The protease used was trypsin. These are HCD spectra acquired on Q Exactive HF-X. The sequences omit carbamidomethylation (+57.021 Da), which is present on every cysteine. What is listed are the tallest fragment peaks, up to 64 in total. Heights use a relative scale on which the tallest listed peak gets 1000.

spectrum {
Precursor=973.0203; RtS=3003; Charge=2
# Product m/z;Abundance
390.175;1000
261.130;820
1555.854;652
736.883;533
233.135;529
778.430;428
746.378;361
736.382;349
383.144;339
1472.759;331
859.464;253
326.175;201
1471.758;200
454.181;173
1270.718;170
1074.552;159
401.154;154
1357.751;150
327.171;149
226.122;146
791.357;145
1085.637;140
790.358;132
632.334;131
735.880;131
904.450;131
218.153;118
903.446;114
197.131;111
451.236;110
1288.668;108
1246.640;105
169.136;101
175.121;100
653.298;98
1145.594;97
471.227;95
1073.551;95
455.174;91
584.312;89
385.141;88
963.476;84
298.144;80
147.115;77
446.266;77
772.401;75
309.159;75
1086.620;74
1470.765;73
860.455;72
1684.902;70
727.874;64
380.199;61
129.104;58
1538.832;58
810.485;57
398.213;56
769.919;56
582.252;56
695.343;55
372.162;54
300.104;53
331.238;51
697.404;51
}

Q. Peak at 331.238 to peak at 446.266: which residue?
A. With a residue mass of 115.027, aspartate (D) matches the gap of 115.028.

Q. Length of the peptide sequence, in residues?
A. 18 residues long.

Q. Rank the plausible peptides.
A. M[Oxidation]IEPTSGQILINGEDIAK - 0.90

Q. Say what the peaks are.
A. 147.115 y1 | 218.153 y2 | 331.238 y3 | 446.266 y4 | 632.334 y6 | 746.378 y7 | 859.464 y8 | 1085.637 y10 | 1270.718 y12 | 1357.751 y13 | 1555.854 y15 | 778.430 y15²⁺ | 1684.902 y16 | 261.130 b2 | 390.175 b3 | 129.104 y1-H2O | 1538.832 y15-NH3 | 769.919 y15-NH3²⁺ | 197.131 b2-CH4SO | 326.175 b3-CH4SO | 372.162 b3-H2O | 233.135 a2 | 471.227 int(PTSGQ) | 584.312 int(PTSGQI)

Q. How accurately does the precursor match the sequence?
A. The calculated value is m/z 973.0010, and the resulting error is +19.9 ppm.

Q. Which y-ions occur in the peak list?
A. y1, y2, y3, y4, y6, y7, y8, y10, y12, y13, y15 and y16.